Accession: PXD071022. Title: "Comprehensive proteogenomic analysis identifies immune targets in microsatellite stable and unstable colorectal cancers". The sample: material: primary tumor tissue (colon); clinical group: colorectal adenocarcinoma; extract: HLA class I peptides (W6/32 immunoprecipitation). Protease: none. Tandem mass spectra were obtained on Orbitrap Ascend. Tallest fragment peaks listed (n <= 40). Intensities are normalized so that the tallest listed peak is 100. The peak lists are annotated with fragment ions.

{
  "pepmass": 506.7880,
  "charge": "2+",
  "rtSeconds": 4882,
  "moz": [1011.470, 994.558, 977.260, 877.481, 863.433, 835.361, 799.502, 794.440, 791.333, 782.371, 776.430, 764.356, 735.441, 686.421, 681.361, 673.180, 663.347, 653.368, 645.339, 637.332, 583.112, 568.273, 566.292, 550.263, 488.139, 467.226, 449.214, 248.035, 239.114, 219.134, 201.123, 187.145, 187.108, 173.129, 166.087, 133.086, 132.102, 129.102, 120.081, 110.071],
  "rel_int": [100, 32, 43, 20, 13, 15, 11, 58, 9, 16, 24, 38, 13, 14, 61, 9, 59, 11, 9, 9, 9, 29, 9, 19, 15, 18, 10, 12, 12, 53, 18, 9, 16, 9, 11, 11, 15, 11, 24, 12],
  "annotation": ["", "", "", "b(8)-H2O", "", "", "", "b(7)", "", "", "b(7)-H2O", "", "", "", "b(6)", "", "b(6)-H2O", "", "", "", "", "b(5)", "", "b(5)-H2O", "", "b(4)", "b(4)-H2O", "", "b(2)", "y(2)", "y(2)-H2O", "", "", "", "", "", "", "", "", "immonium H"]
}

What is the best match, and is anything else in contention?
HTIDTILTV (99%)

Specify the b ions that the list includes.
b2, b4, b5, b6 and b7.

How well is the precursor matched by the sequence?
Error in ppm: +1.4 (calculated m/z 506.7873).